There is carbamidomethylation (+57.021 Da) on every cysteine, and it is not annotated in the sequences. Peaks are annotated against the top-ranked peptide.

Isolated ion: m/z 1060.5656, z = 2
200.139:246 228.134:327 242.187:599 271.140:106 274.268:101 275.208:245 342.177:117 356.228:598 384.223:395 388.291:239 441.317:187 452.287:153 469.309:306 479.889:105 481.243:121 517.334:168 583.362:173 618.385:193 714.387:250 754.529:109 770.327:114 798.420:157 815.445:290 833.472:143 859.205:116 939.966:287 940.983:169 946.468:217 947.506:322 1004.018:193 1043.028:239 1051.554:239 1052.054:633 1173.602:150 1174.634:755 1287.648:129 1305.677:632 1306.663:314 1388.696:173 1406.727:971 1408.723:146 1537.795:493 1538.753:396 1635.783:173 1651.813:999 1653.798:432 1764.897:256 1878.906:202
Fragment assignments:
200.139 internal NI-CO
228.134 internal NI
242.187 b2
275.208 y2
342.177 internal NIN
356.228 b3
388.291 y3
441.317 a4
452.287 b4-NH3
469.309 b4
517.334 y4
583.362 b5
618.385 y5
714.387 b6
798.420 b7-NH3
815.445 b7
833.472 y7
939.966 y16++
946.468 b8
947.506 y8
1004.018 y17++
1051.554 parent-H2O++
1052.054 parent-NH3++
1173.602 b10
1174.634 y10
1287.648 b11
1305.677 y11
1388.696 b12
1406.727 y12
1537.795 y13
1651.813 y14
1764.897 y15
1878.906 y16
ID: LKNINMTMINNTNTELKK [0.99]
Monoisotopic mass: 2119.1129 Da | Mass error: +1.7 ppm | Intensity explained: 78% | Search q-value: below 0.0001 | Measured neutral mass: 2119.117 Da | Stretches of unproven order: I9-N10

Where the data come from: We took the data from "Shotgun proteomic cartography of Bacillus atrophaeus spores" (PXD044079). The sample is from Bacillus atrophaeus ATCC 9372. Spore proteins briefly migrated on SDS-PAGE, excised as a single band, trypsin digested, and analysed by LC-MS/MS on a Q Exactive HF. Conditions of this sample: strain: ATCC 9372; material: spores; extract: SDS-PAGE single band, trypsin digest. Cleaved with trypsin. Instrument: Q Exactive HF.